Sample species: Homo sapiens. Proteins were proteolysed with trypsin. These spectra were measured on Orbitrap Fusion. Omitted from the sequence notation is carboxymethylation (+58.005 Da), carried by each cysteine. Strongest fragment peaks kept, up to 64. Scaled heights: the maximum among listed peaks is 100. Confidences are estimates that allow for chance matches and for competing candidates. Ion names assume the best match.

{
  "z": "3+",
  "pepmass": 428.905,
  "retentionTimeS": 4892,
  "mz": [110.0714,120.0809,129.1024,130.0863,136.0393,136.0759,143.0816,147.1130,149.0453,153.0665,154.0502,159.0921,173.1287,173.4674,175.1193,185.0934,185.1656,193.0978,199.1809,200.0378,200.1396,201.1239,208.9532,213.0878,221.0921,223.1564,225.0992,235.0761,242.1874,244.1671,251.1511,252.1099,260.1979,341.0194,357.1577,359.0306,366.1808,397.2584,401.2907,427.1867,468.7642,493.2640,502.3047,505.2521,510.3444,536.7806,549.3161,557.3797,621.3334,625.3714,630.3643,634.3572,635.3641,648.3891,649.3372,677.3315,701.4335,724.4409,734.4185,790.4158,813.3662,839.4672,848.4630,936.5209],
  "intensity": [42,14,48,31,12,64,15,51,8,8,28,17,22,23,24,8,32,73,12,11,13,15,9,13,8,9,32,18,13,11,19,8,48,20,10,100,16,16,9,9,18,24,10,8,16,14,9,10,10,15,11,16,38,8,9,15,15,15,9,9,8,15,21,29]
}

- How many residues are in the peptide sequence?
  Residues: 11.

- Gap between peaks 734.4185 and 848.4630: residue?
  Here the gap is 114.0445, a match for asparagine (N) with its residue mass of 114.0429.

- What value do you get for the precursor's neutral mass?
  1283.693 Da [(m/z − 1.00728) × 3].

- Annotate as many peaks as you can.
  y1 +K = 147.1130 | y2 +L = 260.1979 | y5 +CTV = 621.3334 | y6 +L = 734.4185 | y7 +N = 848.4630 | y8 2+ +H = 493.2640 | y9 2+ +S = 536.7806 | y1-H2O = 129.1024 | y1-NH3 = 130.0863 | y2-H2O = 242.1874 | a2 = 185.1656 | imm. H = 110.0714

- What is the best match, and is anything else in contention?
  VLSHNLCTVLK
Est. probability: 99%
Lower-ranked matches: none close

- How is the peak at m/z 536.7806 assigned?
  The m/z 536.7806 peak is y9 2+, meaning the last 9 residues (SHNLCTVLK), charge 2+.